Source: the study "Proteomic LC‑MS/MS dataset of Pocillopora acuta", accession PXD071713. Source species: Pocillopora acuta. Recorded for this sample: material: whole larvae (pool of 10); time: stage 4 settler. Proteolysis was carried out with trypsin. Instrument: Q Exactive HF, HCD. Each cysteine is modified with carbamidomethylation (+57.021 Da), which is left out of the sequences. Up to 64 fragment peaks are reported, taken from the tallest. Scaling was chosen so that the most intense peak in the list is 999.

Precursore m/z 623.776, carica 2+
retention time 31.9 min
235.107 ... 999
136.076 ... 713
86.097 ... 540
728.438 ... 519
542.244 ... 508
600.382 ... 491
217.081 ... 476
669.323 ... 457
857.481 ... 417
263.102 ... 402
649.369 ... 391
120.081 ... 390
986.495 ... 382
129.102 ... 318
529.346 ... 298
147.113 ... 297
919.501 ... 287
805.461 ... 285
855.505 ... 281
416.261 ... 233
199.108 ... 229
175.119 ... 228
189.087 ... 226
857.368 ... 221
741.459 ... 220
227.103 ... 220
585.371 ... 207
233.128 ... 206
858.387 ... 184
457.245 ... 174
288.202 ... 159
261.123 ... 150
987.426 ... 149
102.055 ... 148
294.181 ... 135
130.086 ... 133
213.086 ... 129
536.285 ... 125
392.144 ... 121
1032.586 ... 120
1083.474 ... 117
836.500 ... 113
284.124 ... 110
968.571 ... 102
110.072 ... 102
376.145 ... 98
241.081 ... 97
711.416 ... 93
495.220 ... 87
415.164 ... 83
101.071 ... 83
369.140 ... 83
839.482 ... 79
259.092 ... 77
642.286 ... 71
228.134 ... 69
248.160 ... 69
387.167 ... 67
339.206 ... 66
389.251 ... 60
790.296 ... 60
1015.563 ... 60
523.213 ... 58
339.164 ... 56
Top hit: YPEGMPDYFK
Confidence: toss-up
Alternative assignments: YPADMPDYFK [long shot]
Different peptides fit this precursor.
Observed mass: 1245.537 Da
Fragment annotation (first sequence): 102.055 is Imm-E; 120.081 is Imm-F; 129.102 is y1-H2O+; 130.086 is y1-NH3+; 136.076 is Imm-Y; 147.113 is y1+; 233.128 is a2+; 261.123 is b2+; 284.124 is PEG internal; 294.181 is y2+; 415.164 is PEGM internal; 457.245 is y3+; 542.244 is y9++; 669.323 is y5+; 1083.474 is y9+